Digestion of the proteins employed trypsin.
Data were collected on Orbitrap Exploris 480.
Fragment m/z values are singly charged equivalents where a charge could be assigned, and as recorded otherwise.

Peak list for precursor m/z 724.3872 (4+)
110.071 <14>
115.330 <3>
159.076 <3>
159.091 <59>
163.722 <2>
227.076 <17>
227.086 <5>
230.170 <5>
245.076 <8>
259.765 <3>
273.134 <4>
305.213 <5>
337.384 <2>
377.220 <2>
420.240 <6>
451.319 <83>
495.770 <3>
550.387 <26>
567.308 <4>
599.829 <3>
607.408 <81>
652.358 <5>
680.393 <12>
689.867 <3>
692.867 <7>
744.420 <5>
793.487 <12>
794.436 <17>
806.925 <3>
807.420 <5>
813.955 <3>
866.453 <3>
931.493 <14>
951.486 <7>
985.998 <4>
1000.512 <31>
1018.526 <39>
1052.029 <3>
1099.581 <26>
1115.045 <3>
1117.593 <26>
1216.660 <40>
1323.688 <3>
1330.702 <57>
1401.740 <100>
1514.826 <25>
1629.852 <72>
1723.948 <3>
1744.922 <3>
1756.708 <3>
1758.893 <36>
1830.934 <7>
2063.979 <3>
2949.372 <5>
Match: [+304.2071]-DFINHSVVNALDEAASNWGVK[+304.2071], probability 0.99
Calculated monoisotopic mass: 2893.5220 Da | Precursor mass error: -0.8 ppm | Intensity explained: 88% | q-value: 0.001
Labelled peaks: 451.319 y1 +K[+304.2071]; 550.387 y2 +V; 607.408 y3 +G; 793.487 y4 +W; 420.240 b1 +[+304.2071]-D; 567.308 b2 +F; 680.393 b3 +I; 794.436 b4 +N; 931.493 b5 +H; 1018.526 b6 +S; 1117.593 b7 +V; 1216.660 b8 +V; 1330.702 b9 +N; 1401.740 b10 +A; 1514.826 b11 +L; 1629.852 b12 +D; 1758.893 b13 +E; 1000.512 b6-18; 1099.581 b7-18; 599.829 b8-18^2+; 692.867 b10-17^2+; 985.998 b16-17^2+; 159.076 internal-AS; 245.076 internal-DE; 110.071 H immonium; 159.091 W immonium; 305.213 cleaved tag